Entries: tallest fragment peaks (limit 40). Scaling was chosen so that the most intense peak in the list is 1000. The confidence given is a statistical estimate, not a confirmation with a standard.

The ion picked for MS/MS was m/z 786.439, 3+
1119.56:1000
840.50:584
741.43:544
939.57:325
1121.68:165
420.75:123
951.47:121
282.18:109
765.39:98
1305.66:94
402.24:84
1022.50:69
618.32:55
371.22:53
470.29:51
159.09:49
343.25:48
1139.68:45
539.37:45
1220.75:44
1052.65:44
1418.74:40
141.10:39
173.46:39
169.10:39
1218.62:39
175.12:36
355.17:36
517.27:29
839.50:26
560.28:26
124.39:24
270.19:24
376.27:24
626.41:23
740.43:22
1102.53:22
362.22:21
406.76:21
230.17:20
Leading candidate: (tmt)-LPVSDVVISVPAWFTDVQR - 99%
Modifications: a TMT 6/10/11-plex tag on the N-terminus; Chemical formula: C107[13C]4H174N25[15N]O30; Bonds covered: 16 of 18; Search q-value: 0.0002; Species: Chaetomium thermophilum; Neutral mass: 2356.295 Da; Order not fixed by the main ion series: P2-V3, V17-Q18
Annotation: {"internal PA-CO": 141.10, "immonium W": 159.09, "internal PA": 169.10, "y1": 175.12, "whole tag": 230.17, "b1": 343.25, "internal PAW": 355.17, "y3": 402.24, "y4": 517.27, "b3": 539.37, "y9++": 560.28, "y5": 618.32, "b4": 626.41, "b5": 741.43, "y6": 765.39, "b6": 840.50, "b7": 939.57, "y7": 951.47, "y8": 1022.50, "b8": 1052.65, "y9-NH3": 1102.53, "y9": 1119.56, "b9-H2O": 1121.68, "b9": 1139.68, "y10": 1218.62, "b10-H2O": 1220.75, "y11": 1305.66, "y12": 1418.74}

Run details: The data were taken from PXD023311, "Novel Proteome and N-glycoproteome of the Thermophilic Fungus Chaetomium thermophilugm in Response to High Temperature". Organism: Thermochaetoides thermophila. Sample conditions: strain: CGMCC 3.17990; material: mycelium; medium: CCM medium; time: 3 days growth; temperature: 30, 50 and 55 °C mixed in one TMT set; fraction: 3. Peptides were produced with trypsin as the protease. Instrument = Q Exactive Plus; fragmentation = HCD.